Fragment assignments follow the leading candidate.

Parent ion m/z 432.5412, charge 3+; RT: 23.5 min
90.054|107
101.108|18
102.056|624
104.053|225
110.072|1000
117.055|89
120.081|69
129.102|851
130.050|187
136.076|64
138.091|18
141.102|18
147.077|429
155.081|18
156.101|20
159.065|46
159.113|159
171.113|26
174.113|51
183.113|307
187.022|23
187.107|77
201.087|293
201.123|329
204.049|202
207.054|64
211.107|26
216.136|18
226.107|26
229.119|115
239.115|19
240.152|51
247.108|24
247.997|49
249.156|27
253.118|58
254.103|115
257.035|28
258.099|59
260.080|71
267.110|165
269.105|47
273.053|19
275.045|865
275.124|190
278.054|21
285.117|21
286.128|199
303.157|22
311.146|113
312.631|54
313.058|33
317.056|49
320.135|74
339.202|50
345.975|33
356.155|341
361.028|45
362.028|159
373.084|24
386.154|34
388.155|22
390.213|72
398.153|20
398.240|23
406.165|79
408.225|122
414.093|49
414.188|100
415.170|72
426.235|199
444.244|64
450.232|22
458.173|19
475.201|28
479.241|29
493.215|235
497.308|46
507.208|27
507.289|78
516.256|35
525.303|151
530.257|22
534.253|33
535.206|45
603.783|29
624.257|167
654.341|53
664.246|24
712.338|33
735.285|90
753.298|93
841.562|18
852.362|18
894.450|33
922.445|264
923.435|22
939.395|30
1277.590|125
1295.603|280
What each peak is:
- 90.054: y1+ +A
- 356.155: y3+ +HE
- 493.215: y4+ +H
- 247.108: y4++
- 624.257: y5+ +M
- 312.631: y5++
- 753.298: y6+ +E
- 852.362: y7+ +V
- 939.395: y8+ +S
- 534.253: y9++ +K
- 229.119: b2+ +EV
- 444.244: b4+ +KS
- 603.783: b10++
- 201.087: y2-H2O+
- 475.201: y4-H2O+
- 735.285: y6-H2O+
- 211.107: b2-H2O+
- 339.202: b3-H2O+
- 426.235: b4-H2O+
- 525.303: b5-H2O+
- 654.341: b6-H2O+
- 922.445: b8-H2O+
- 923.435: b8-NH3+
- 530.257: b9-H2O++
- 102.056: a1+
- 201.123: a2+
- 1295.603: parent+
- 159.113: internal SV-CO
- 187.107: internal SV
- 216.136: internal KS
- 239.115: internal HE-CO
- 267.110: internal HE
- 269.105: internal MH
- 275.124: internal HH
- 406.165: internal MHH
- 535.206: internal EMHH
- 101.108: immonium K
- 104.053: immonium M
- 110.072: immonium H
Possible sequences:
1) EVKSVEMHHEA (confidence 0.99)
Formula: C54H86N16O19S; Bonds covered: 8 of 10; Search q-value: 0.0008; Observed mass: 1294.602 Da; Order not shown by the fragments: E1-V2, H9-E10

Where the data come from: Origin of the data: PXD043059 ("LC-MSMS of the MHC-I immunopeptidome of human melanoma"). Organism(s): Homo sapiens. The sample: extract: MHC class I immunoprecipitated peptides. Proteolytic digestion was not part of the sample preparation. Spectra from orbitrap.